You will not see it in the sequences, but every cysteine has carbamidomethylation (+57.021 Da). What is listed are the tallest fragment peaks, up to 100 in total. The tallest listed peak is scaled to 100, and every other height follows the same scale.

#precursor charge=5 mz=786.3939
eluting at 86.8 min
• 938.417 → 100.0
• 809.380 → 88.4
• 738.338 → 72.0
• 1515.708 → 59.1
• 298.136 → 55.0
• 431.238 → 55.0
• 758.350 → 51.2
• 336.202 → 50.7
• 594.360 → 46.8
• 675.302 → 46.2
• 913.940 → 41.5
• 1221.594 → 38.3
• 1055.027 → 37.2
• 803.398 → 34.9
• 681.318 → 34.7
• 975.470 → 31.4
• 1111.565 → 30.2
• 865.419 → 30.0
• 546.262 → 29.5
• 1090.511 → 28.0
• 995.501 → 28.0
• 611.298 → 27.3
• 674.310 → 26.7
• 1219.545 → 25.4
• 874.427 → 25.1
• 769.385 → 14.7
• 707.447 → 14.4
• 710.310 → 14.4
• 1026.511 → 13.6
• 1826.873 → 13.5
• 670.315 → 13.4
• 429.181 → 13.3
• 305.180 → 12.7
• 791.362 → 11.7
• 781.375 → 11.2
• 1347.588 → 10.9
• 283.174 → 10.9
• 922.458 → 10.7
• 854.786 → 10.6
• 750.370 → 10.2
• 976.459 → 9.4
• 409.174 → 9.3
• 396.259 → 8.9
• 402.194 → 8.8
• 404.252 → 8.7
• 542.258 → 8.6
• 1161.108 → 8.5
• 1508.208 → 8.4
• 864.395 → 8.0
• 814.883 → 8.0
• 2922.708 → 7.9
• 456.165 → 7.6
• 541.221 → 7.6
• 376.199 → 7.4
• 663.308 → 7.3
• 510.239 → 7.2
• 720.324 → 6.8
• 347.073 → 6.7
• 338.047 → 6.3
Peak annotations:
y4	431.238
y5	546.262
y6	675.302
y7	803.398
y8	874.427
y9	975.470
y10	1090.511
y11	1219.545
y13	1347.588
y13(2+)	674.310
y15	1515.708
y15(2+)	758.350
y16(2+)	814.883
y17(2+)	865.419
y18	1826.873
y18(2+)	913.940
y20(2+)	1026.511
y21(2+)	1055.027
y22(2+)	1111.565
y23(2+)	1161.108
y25(3+)	854.786
b3	336.202
b6	681.318
b7	738.338
b8	809.380
b9	938.417
b6-18	663.308
b7-18	720.324
b8-18	791.362
a8	781.375
int. GPK	283.174
int. AEP	298.136
int. LGPK	396.259
int. PEAM	429.181
int. PAGAED	541.221
int. PEAML	542.258
int. PEAMLQ	670.315
Assignment: VHVSEEGAEPEAMLQVLGPKPTLPAGAEDTAKEDAANR
Assignment confidence: 99%
Mods: none; Elemental formula: C167H271N47O60S; Calculated monoisotopic mass: 3926.9320 Da; Error: +0.3 ppm; Backbone bonds with an ion: 23 of 37; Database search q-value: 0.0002; Protein: Gelsolin (GSN, A0ABI7X3H6); Organism: Felis catus

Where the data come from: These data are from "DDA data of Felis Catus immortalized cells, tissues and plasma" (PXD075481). The biological material was derived from Felis catus. Recorded for this sample: material: brain tissue; health: healthy. Digest: trypsin. The fragmentation method was HCD, and the measurements were made on Q Exactive HF.